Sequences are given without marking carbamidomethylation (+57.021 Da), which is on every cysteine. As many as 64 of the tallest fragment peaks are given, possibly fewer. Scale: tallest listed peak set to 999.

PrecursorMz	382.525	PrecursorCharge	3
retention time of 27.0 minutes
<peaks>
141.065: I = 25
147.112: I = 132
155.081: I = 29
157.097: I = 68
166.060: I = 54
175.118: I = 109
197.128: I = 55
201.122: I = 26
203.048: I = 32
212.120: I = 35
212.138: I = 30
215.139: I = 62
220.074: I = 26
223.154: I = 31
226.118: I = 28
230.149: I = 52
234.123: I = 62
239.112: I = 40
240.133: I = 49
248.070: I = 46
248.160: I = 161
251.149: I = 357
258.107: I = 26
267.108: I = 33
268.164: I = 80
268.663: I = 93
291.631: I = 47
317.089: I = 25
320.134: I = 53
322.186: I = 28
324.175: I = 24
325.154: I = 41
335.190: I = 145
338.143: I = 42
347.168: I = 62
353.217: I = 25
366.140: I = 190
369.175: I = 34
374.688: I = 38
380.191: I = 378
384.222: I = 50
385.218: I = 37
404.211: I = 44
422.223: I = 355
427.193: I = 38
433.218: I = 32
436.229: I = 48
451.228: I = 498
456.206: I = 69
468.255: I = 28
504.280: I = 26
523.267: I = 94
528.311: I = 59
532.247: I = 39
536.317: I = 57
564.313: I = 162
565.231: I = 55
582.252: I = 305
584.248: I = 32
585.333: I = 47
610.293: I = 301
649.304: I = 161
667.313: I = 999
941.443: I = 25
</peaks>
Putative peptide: LHEAICSSTK (near certain, 99%)
Modified residues: only the fixed ones
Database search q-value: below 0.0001
Organism: Homo sapiens
Measured neutral mass: 1144.553 Da
Order taken from the database: L1-H2
Fragment annotation: 147.11 [y1] | 220.07 [internal CS-CO] | 223.15 [a2] | 226.12 [b4(2+)] | 230.15 [y2-H2O] | 239.11 [internal HE-CO] | 248.07 [internal CS] | 248.16 [y2] | 251.15 [b2] | 267.11 [internal HE] | 291.63 [y5(2+)] | 320.13 [internal HEA-H2O] | 335.19 [y3] | 338.14 [internal HEA] | 374.69 [y7-H2O(2+)] | 380.19 [b3] | 404.21 [y4-H2O] | 422.22 [y4] | 433.22 [b4-H2O] | 451.23 [b4] | 536.32 [a5] | 564.31 [b5] | 565.23 [y5-NH3] | 582.25 [y5]

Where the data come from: The sample was sourced from Homo sapiens. Sample details: strain: RPTEC/TERT1; material: renal proximal tubular epithelial cells; genotype: APEX2 only; extract: streptavidin enrichment of biotinylated proteins. The protein sample was treated with trypsin for digestion. Spectrometer: Q Exactive.